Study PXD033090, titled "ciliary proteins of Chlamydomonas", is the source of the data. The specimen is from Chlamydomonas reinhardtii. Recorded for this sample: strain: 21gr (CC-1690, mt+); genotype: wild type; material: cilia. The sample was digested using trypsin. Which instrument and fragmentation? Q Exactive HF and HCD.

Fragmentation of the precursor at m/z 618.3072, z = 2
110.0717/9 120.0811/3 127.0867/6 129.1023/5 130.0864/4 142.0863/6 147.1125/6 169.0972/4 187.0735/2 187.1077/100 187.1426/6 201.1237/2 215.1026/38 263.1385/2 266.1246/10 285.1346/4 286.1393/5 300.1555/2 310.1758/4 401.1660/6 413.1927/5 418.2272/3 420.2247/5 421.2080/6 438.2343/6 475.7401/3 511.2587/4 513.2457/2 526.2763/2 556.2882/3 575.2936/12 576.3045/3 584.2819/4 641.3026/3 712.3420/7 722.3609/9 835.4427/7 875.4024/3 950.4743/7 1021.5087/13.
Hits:
1. DVADLFHQYK, 0.99
Modified residues: none; Molecular formula: C57H82N14O17; Mass error: +1.3 ppm; Bonds covered: 8 of 9; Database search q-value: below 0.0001
Peak annotations: 187.1077: a2, 215.1026: b2, 1021.5087: y8, 575.2936: y4, 266.1246: int HQ, 722.3609: y5, 110.0717: immonium H, 835.4427: y6, 950.4743: y7, 401.1660: b4, 421.2080: y3-NH3, 438.2343: y3, 147.1125: y1, 413.1927: int FHQ, 286.1393: b3, 420.2247: y3-H2O, 129.1023: y1-H2O, 130.0864: y1-NH3, 511.2587: y8^2, 310.1758: y2, 285.1346: int FH, 120.0811: immonium F, 418.2272: y6^2, 475.7401: y7^2, 513.2457: int DLFH, 526.2763: int LFHQ, 300.1555: int ADL